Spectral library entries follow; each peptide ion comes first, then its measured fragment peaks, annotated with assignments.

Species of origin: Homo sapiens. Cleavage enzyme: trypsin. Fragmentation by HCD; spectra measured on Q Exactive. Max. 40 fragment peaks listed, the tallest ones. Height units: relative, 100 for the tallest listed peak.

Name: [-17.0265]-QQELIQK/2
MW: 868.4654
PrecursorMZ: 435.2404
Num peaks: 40
120.081 13
129.066 35
129.102 26 y1-18
130.086 15 y1-17
136.076 100
147.113 32 y1
167.093 8
175.120 7
178.062 7
195.091 22
212.103 20 a2
223.071 5 b2-17
240.099 65 b2
240.134 10
241.083 6
242.151 11 int. IQ
249.160 11
257.161 30 y2-18
258.144 49 y2-17
262.152 13
275.172 37 y2
294.156 8
308.171 14
352.114 16 b3-17
353.219 8
369.141 49 b3
372.026 10
388.257 33 y3
391.196 12
419.192 10
485.733 9
501.339 16 y4
506.221 13
514.242 7
605.285 13
612.372 6 y5-18
630.381 19 y5
723.392 6
734.331 33
833.400 34
Certainty: very strong, 99%